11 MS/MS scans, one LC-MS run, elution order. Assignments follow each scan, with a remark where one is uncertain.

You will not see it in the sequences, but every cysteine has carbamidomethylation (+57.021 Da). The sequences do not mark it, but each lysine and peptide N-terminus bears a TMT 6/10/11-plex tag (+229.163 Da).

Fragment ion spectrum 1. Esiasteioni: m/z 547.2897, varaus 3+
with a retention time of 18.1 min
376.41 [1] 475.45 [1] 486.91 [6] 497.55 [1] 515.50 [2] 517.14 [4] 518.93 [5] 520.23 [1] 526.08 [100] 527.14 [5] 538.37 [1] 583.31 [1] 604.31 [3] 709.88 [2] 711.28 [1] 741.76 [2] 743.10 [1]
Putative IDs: {"M[Oxidation]REVCDEVK": 0.90}
Modifications: oxidation on M1 | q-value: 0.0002 | Source protein: Serine hydroxymethyltransferase, mitochondrial (SHMT2, P34897) | Position in protein: 237-245 | Residues whose order the peaks leave open: M1-D6, E7-K9
Interpreted peaks:
518.93,b6²⁺
604.31,y3

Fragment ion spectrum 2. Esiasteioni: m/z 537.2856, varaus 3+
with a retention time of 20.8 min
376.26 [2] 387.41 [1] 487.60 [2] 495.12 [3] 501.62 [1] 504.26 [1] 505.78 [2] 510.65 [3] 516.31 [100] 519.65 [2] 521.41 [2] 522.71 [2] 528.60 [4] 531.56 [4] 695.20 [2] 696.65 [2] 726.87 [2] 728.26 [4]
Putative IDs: {"EREEM[Oxidation]WQK": 0.90}
Modifications: oxidation on M5 | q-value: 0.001 | Source protein: Serine/threonine-protein phosphatase 2A 56 kDa regulatory subunit delta isoform (PPP2R5D, Q14738) | Position in protein: 501-508 | Residues whose order the peaks leave open: E1-K8
Interpreted peaks:
531.56,precursor-H2O³⁺

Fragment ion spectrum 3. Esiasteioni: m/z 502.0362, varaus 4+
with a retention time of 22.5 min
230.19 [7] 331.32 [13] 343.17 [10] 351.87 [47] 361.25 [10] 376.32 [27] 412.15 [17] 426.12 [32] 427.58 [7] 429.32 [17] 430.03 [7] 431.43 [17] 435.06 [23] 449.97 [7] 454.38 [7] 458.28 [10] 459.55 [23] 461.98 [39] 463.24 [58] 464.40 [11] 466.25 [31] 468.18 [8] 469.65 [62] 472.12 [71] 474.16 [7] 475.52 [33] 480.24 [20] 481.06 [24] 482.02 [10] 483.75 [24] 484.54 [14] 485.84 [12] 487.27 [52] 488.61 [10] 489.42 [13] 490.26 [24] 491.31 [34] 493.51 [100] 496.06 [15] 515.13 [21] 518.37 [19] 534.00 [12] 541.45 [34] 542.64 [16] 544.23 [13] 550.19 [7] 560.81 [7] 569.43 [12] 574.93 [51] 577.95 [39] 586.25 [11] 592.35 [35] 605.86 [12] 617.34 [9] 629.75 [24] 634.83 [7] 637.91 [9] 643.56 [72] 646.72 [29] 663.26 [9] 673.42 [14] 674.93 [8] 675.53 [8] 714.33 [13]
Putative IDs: {"EVQQHALIHQESK": 0.99}
Modifications: only the fixed ones | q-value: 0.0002 | Source protein: Zinc finger X-chromosomal protein (ZFX, P17010) | Position in protein: 619-631 | Residues whose order the peaks leave open: E1-V2
Interpreted peaks:
376.32,y1
458.28,b2
461.98,b6²⁺
463.24,y2
464.40,y2+i
472.12,b10³⁺
474.16,y10³⁺
485.84,y6²⁺
518.37,b7²⁺
574.93,b8²⁺
577.95,y8²⁺
586.25,b3
592.35,y3
643.56,b9²⁺
714.33,b4

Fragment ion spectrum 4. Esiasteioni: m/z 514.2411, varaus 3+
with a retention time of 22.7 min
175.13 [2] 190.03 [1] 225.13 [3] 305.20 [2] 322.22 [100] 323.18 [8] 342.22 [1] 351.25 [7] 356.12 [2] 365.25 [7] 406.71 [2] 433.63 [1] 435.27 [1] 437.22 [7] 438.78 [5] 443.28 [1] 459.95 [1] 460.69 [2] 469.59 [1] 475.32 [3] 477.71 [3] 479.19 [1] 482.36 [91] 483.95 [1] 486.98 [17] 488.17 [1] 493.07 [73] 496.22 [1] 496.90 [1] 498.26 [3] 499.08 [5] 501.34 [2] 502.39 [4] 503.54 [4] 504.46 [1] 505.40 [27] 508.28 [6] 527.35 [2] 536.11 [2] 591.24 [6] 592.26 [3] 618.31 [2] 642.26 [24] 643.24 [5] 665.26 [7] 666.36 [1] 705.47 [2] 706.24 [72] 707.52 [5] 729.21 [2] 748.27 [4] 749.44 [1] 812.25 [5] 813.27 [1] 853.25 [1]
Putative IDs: {"CDSHM[Oxidation]ETFLR": 0.90}
Modifications: oxidation on M5 | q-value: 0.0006 | Source protein: Proline dehydrogenase 1, mitochondrial (PRODH, O43272) | Position in protein: 208-217 | Residues whose order the peaks leave open: C1-D2, T7-R10
Interpreted peaks:
365.25,b4²⁺
406.71,y6²⁺
438.78,b5²⁺
475.32,y7²⁺
486.98,b2-H2O
488.17,b2-H2O+i
505.40,b2
536.11,y4
665.26,y5
666.36,y5+i
812.25,y6
813.27,y6+i

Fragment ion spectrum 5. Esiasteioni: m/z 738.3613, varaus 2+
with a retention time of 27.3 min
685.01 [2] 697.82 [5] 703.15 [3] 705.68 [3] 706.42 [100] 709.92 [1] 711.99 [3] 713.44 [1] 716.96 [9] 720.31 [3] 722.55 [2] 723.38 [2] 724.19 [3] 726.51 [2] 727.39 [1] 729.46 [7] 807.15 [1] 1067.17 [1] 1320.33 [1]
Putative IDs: {"ENGNYIM[Oxidation]YAR": 0.60}
Interpreted peaks:
729.46,precursor-H2O²⁺

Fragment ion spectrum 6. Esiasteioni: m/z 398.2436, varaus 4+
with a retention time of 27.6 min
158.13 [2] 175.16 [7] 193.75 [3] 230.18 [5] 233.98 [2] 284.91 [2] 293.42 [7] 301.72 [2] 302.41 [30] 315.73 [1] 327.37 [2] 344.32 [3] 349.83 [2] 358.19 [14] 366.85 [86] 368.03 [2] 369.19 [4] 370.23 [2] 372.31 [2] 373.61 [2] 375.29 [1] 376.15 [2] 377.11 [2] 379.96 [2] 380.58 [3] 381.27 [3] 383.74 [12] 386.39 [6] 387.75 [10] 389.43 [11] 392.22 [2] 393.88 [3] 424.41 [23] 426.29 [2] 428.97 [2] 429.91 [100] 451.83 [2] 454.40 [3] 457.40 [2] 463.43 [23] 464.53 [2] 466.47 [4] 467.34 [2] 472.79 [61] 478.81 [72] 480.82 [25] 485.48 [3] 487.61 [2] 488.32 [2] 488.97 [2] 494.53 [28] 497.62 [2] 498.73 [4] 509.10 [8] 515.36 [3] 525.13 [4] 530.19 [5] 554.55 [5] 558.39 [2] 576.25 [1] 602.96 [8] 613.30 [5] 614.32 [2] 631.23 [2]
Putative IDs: {"RPFIDEAKR": 0.99}
Modifications: only the fixed ones | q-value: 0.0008 | Residues whose order the peaks leave open: P2-F3, A7-K8
Interpreted peaks:
175.16,y1
302.41,y3²⁺
366.85,y4²⁺
372.31,b4²⁺
386.39,b1
424.41,y5²⁺
429.91,b5²⁺
472.79,b8³⁺
480.82,y6²⁺
494.53,b6²⁺
602.96,y8²⁺

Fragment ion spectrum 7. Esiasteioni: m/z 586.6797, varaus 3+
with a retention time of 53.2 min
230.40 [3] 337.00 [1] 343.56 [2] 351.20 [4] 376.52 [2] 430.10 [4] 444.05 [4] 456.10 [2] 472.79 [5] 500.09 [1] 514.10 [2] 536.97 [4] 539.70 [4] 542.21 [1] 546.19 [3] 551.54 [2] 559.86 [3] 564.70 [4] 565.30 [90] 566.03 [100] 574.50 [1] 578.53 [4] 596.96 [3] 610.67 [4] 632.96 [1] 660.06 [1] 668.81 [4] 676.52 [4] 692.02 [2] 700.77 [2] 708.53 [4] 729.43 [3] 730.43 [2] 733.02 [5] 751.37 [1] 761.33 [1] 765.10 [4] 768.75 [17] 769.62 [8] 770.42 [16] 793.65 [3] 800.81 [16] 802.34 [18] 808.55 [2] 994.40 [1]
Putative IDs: {"LKWGM[Oxidation]EYK": 0.90}
Modifications: oxidation on M5 | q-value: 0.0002 | Source protein: Small nuclear ribonucleoprotein F (SNRPF, P62306) | Position in protein: 23-30 | Residues whose order the peaks leave open: K2-Y7
Interpreted peaks:
692.02,b7²⁺
708.53,y7²⁺

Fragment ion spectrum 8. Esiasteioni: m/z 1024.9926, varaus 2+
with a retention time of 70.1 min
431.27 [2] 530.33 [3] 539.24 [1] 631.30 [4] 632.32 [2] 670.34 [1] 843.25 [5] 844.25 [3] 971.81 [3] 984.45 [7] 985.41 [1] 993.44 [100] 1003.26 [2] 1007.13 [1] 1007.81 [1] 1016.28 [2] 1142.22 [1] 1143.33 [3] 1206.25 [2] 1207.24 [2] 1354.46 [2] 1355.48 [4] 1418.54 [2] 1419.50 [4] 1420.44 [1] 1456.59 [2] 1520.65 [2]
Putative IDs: {"NSVTPDMM[Oxidation]EEMYK": 0.50, "NSVTPDM[Oxidation]MEEMYK": 0.35}
The peaks do not settle the modification site.
Source protein: Large ribosomal subunit protein uL18 (RPL5, P46777) | Position in protein: 229-241
Interpreted peaks (best match):
530.33,b3
539.24,y2
631.30,b4
632.32,b4+i
670.34,y3
843.25,b6
844.25,b6+i
1418.54,y9

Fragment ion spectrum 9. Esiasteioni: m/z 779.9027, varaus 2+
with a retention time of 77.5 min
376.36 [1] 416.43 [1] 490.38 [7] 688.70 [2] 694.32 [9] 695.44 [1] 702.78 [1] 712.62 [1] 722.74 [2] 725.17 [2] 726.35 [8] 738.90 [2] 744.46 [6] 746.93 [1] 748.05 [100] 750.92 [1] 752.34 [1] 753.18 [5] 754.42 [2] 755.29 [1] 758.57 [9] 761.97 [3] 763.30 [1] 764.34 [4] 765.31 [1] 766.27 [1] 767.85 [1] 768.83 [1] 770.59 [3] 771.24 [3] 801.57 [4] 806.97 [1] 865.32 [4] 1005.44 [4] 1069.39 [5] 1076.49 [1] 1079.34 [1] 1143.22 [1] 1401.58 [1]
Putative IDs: {"WYDLM[Oxidation]DNK": 0.90}
Modifications: oxidation on M5 | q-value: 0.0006 | Source protein: Extended synaptotagmin-1 (ESYT1, Q9BSJ8) | Position in protein: 1092-1099 | Residues whose order the peaks leave open: W1-D3, L4-D6, N7-K8
Interpreted peaks:
490.38,y2
694.32,b3
695.44,b3+i
865.32,y5
1069.39,b6

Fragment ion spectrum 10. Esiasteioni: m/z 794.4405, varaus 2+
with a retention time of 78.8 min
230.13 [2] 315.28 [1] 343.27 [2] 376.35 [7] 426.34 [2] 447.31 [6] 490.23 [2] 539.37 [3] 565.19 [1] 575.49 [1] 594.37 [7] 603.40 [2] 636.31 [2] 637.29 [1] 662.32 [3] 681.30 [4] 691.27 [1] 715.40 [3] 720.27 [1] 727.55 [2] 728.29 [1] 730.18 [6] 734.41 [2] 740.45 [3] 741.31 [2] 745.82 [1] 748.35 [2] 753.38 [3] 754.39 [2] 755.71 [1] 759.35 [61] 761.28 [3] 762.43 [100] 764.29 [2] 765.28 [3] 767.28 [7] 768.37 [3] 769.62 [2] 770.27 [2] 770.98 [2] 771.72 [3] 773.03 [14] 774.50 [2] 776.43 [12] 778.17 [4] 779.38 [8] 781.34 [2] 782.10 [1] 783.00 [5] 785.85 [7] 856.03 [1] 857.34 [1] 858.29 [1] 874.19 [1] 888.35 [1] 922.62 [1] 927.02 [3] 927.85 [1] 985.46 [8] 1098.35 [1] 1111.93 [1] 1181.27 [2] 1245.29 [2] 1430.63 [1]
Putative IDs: {"IM[Oxidation]IPSAQQEIGR": 0.90}
Modifications: oxidation on M2 | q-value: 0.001 | Source protein: Ankyrin repeat domain-containing protein 50 (ANKRD50, Q9ULJ7) | Position in protein: 1330-1341 | Residues whose order the peaks leave open: I1-I3, P4-R12
Interpreted peaks:
603.40,b3
759.35,a5
985.46,y9

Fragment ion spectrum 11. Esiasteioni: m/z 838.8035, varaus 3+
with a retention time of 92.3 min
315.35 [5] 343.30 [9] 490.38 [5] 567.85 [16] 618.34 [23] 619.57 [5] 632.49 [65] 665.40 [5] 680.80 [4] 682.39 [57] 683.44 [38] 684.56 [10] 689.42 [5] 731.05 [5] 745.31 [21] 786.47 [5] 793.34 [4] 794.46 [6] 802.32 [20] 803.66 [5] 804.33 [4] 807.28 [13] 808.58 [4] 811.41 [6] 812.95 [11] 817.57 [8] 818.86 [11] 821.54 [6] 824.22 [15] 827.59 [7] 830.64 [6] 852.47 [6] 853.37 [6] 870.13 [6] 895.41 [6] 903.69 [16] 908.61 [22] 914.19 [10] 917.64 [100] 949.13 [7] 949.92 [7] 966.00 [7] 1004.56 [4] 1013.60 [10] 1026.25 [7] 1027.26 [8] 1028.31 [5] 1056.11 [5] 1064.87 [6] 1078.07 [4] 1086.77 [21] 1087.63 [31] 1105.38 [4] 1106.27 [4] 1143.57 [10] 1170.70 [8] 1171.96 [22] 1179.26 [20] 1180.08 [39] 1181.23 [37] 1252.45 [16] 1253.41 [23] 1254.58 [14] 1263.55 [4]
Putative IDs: {"IFQASKEPENTEPPTVIR": 0.99}
Modifications: only the fixed ones | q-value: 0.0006 | Source protein: Low-density lipoprotein receptor-related protein 2 (LRP2, P98164) | Position in protein: 2300-2317 | Residues whose order the peaks leave open: P8-E9, P13-I17
Interpreted peaks:
315.35,a1
343.30,b1
490.38,b2
567.85,b6²⁺
618.34,b3
665.40,y6-NH3
682.39,y6
689.42,b4
745.31,b9²⁺
794.46,y7-NH3
802.32,b10²⁺
811.41,y7
852.47,b11²⁺
870.13,y13²⁺
895.41,y8-NH3
949.13,y15²⁺
1086.77,y17²⁺
1170.70,b17²⁺
1252.45,y11

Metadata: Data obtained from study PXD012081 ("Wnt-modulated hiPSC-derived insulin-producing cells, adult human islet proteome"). The sample was prepared from Homo sapiens. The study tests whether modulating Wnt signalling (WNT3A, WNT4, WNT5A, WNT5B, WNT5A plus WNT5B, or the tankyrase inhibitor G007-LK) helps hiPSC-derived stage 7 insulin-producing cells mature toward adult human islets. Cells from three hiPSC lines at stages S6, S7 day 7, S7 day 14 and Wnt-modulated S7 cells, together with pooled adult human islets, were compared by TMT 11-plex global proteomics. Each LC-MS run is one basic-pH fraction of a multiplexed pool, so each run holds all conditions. Sample details: run type: fraction series; material: hiPSC-derived pancreatic endocrine cells and adult pancreatic islets (mixed in TMT pool); extract: basic pH reversed-phase peptide fraction. Proteolysis: trypsin. The peptide ions were fragmented by CID; the mass spectrometer was Orbitrap Fusion. Fragment masses are of low resolution, good to about 0.5 m/z.